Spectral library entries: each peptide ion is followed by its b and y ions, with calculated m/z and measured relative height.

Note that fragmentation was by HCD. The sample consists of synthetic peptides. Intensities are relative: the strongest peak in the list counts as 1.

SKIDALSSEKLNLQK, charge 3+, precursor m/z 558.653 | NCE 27
147.113 (0.067) [y1]
216.134 (0.282) [b2]
258.145 (0.019) [b5^2]
275.171 (0.020) [y2]
308.195 (0.003) [y5^2]
314.687 (0.003) [b6^2]
329.218 (0.075) [b3]
358.203 (0.004) [b7^2]
372.242 (0.024) [y6^2]
388.255 (0.014) [y3]
436.764 (0.006) [y7^2]
444.245 (0.026) [b4]
480.280 (0.020) [y8^2]
502.298 (0.030) [y4]
515.282 (0.032) [b5]
523.796 (0.050) [y9^2]
580.338 (0.046) [y10^2]
586.830 (0.013) [b11^2]
615.382 (0.055) [y5]
615.856 (0.109) [y11^2]
628.366 (0.036) [b6]
643.851 (0.030) [b12^2]
673.370 (0.402) [y12^2]
700.393 (0.025) [b13^2]
715.398 (0.016) [b7]
729.912 (1.000) [y13^2]
743.477 (0.026) [y6]
764.422 (0.035) [b14^2]
793.959 (0.007) [y14^2]
802.430 (0.006) [b8]
872.520 (0.015) [y7]
931.473 (0.017) [b9]
959.552 (0.023) [y8]
1046.584 (0.037) [y9]
1059.568 (0.005) [b10]
1159.668 (0.004) [y10]
1230.705 (0.003) [y11]

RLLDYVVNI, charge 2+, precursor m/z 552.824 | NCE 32
132.102 (0.094) [y1]
246.145 (0.305) [y2]
270.192 (0.004) [b2]
331.187 (0.005) [b5^2]
345.213 (0.033) [y3]
380.721 (0.015) [b6^2]
383.277 (0.018) [b3]
430.255 (0.007) [b7^2]
498.303 (0.339) [b4]
661.367 (0.639) [b5]
760.435 (1.000) [b6]
859.504 (0.527) [b7]
973.547 (0.194) [b8]

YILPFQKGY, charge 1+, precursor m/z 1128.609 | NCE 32
277.155 (0.472) [b2]
367.198 (0.535) [y3]
390.239 (0.098) [b3]
487.292 (0.065) [b4]
495.256 (0.234) [y4]
634.360 (0.031) [b5]
642.325 (0.101) [y5]
739.377 (1.000) [y6]
762.419 (0.061) [b6]
852.461 (0.246) [y7]
890.513 (0.038) [b7]
947.535 (0.100) [b8]

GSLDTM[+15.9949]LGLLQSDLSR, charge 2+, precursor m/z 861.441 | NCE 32
145.061 (0.025) [b2]
175.119 (0.065) [y1]
258.145 (0.018) [b3]
262.151 (0.096) [y2]
373.172 (0.055) [b4]
375.235 (0.168) [y3]
474.219 (0.058) [b5]
490.262 (0.076) [y4]
551.317 (0.005) [y10^2]
577.294 (0.263) [y5]
621.255 (0.058) [b6]
624.834 (0.012) [y11^2]
675.358 (0.026) [y12^2]
705.353 (0.375) [y6]
734.339 (0.040) [b7]
789.414 (0.006) [y14^2]
791.360 (0.025) [b8]
818.437 (0.473) [y7]
904.444 (0.024) [b9]
931.521 (0.213) [y8]
988.542 (1.000) [y9]
1017.529 (0.014) [b10]
1101.626 (0.425) [y10]
1248.662 (0.121) [y11]
1349.709 (0.066) [y12]
1464.736 (0.048) [y13]

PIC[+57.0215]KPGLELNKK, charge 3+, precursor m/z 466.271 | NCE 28
147.113 (0.236) [y1]
211.144 (0.199) [b2]
251.671 (0.007) [y4^2]
275.208 (0.037) [y2]
298.665 (0.022) [b5^2]
327.176 (0.014) [b6^2]
371.175 (0.069) [b3]
383.718 (0.045) [b7^2]
389.251 (0.029) [y3]
448.239 (0.058) [b8^2]
449.771 (0.083) [y8^2]
499.270 (0.052) [b4]
502.335 (0.083) [y4]
504.781 (0.023) [b9^2]
513.819 (0.083) [y9^2]
561.802 (0.036) [b10^2]
593.834 (1.000) [y10^2]
625.850 (0.105) [b11^2]
631.377 (0.081) [y5]
650.376 (0.542) [y11^2]
744.461 (0.020) [y6]
766.428 (0.016) [b7]
801.483 (0.039) [y7]
895.471 (0.021) [b8]
898.536 (0.360) [y8]
1008.555 (0.016) [b9]
1026.631 (0.021) [y9]
1122.598 (0.017) [b10]

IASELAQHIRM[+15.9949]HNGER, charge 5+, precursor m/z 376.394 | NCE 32
175.119 (1.000) [y1]
181.095 (0.047) [y3^2]
185.128 (0.580) [b2]
272.160 (0.190) [b3]
304.162 (0.076) [y2]
306.646 (0.049) [y5^2]
361.183 (0.362) [y3]
389.193 (0.222) [y9^3]
401.203 (0.219) [b4]
455.558 (0.275) [y11^3]
458.214 (0.340) [y7^2]
475.226 (0.497) [y4]
493.253 (0.235) [y12^3]
514.756 (0.328) [y8^2]
536.267 (0.046) [y13^3]
565.278 (0.065) [y14^3]
583.286 (0.622) [y9^2]
612.285 (0.268) [y5]
647.315 (0.291) [y10^2]
682.834 (0.449) [y11^2]
739.376 (0.179) [y12^2]

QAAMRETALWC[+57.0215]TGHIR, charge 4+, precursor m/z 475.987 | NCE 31
175.119 (0.198) [y1]
200.103 (0.011) [b2]
213.135 (0.117) [y3^2]
241.645 (0.083) [y4^2]
288.203 (0.159) [y2]
292.169 (0.103) [y5^2]
371.859 (0.054) [y9^3]
372.185 (0.254) [y6^2]
425.262 (0.203) [y3]
465.224 (0.383) [y7^2]
482.283 (0.642) [y4]
500.589 (0.063) [y12^3]
521.766 (0.127) [y8^2]
544.270 (0.082) [y13^3]
557.285 (0.133) [y9^2]
567.949 (0.049) [y14^3]
583.331 (1.000) [y5]
591.628 (0.018) [y15^3]
743.362 (0.940) [y6]
929.441 (0.241) [y7]

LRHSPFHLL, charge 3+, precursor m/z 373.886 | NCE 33
132.102 (0.187) [y1]
204.129 (0.234) [b3^2]
245.186 (0.104) [y2]
247.645 (0.123) [b4^2]
270.192 (0.475) [b2]
296.172 (0.096) [b5^2]
313.687 (0.112) [y5^2]
369.706 (0.065) [b6^2]
382.245 (0.179) [y3]
407.251 (0.448) [b3]
438.235 (0.099) [b7^2]
494.283 (0.281) [b4]
503.783 (0.020) [y8^2]
529.313 (0.068) [y4]
591.336 (0.038) [b5]
626.366 (0.057) [y5]
713.398 (0.009) [y6]
738.405 (1.000) [b6]
875.464 (0.017) [b7]

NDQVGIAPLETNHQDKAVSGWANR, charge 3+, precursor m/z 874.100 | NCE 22
175.119 (0.006) [y1]
230.077 (0.062) [b2]
358.136 (0.480) [b3]
360.199 (0.005) [y3]
457.204 (0.342) [b4]
494.770 (0.008) [y9^2]
514.226 (0.095) [b5]
603.300 (0.010) [y5]
616.313 (0.006) [y11^2]
627.310 (0.135) [b6]
690.332 (0.028) [y6]
698.347 (0.091) [b7]
741.863 (0.008) [y13^2]
789.400 (0.013) [y7]
792.387 (0.141) [y14^2]
856.909 (0.030) [y15^2]
860.437 (0.017) [y8]
880.932 (0.007) [b16^2]
913.451 (0.010) [y16^2]
916.450 (0.005) [b17^2]
961.977 (0.640) [y17^2]
965.984 (0.012) [b18^2]
997.496 (0.686) [y18^2]
1037.526 (0.006) [b10]
1054.038 (0.125) [y19^2]
1082.548 (1.000) [y20^2]
1103.559 (0.005) [y10]
1132.083 (0.253) [y21^2]
1196.112 (0.021) [y22^2]

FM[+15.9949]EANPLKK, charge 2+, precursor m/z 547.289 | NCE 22
147.113 (0.285) [y1]
275.208 (0.139) [y2]
295.111 (0.498) [b2]
388.292 (0.017) [y3]
400.237 (0.029) [y7^2]
424.154 (0.186) [b3]
473.755 (0.487) [y8^2]
485.345 (0.235) [y4]
495.191 (0.089) [b4]
599.388 (0.132) [y5]
609.234 (0.166) [b5]
670.425 (0.280) [y6]
799.467 (1.000) [y7]
819.371 (0.170) [b7]
946.503 (0.052) [y8]
947.466 (0.177) [b8]

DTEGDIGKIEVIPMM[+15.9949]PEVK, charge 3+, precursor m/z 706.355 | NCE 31
147.113 (0.096) [y1]
217.082 (0.160) [b2]
246.181 (0.101) [y2]
424.206 (0.403) [y7^2]
472.277 (0.277) [y4]
480.748 (0.027) [y8^2]
518.173 (0.091) [b5]
529.754 (0.074) [b10^2]
579.288 (0.022) [b11^2]
619.312 (0.108) [y5]
631.257 (0.082) [b6]
715.393 (0.024) [y12^2]
750.352 (0.088) [y6]
816.373 (0.065) [b8]
847.405 (1.000) [y7]
929.457 (0.114) [b9]
950.992 (0.191) [y17^2]
960.489 (0.080) [y8]
1058.500 (0.277) [b10]
1157.568 (0.296) [b11]

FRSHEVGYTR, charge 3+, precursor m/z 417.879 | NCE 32
175.119 (0.149) [y1]
220.119 (0.004) [y3^2]
264.638 (0.292) [b4^2]
276.167 (0.097) [y2]
304.177 (0.047) [b2]
329.159 (0.439) [b5^2]
378.693 (0.050) [b6^2]
391.209 (0.045) [b3]
407.204 (0.033) [b7^2]
431.214 (0.005) [y7^2]
439.230 (0.106) [y3]
474.730 (0.011) [y8^2]
496.251 (1.000) [y4]
528.268 (0.681) [b4]
552.781 (0.015) [y9^2]
595.320 (0.432) [y5]
657.310 (0.218) [b5]
724.362 (0.122) [y6]
813.400 (0.017) [b7]
948.453 (0.003) [y8]

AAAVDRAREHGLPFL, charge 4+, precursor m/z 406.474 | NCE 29
132.102 (0.220) [y1]
143.081 (0.045) [b2]
214.119 (0.007) [b3]
279.170 (0.014) [y2]
359.856 (0.037) [b10^3]
376.223 (0.007) [y3]
378.864 (0.090) [b11^3]
406.230 (0.032) [b8^2]
416.558 (0.023) [b12^3]
448.909 (0.007) [b13^3]
470.752 (0.010) [b9^2]
567.792 (0.650) [b11^2]
624.334 (1.000) [b12^2]

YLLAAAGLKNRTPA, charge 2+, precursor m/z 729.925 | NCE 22
187.108 (0.273) [y2]
277.155 (0.208) [b2]
288.155 (0.394) [y3]
390.239 (0.131) [b3]
499.791 (0.094) [y10^2]
532.313 (0.136) [b5]
535.309 (0.178) [y11^2]
558.299 (0.176) [y5]
591.851 (0.406) [y12^2]
603.350 (0.179) [b6]
636.875 (1.000) [b12^2]
660.372 (0.097) [b7]
686.394 (0.219) [y6]
773.456 (0.085) [b8]
856.500 (0.278) [y8]
901.551 (0.086) [b9]
927.537 (0.250) [y9]
998.574 (0.198) [y10]
1069.611 (0.107) [y11]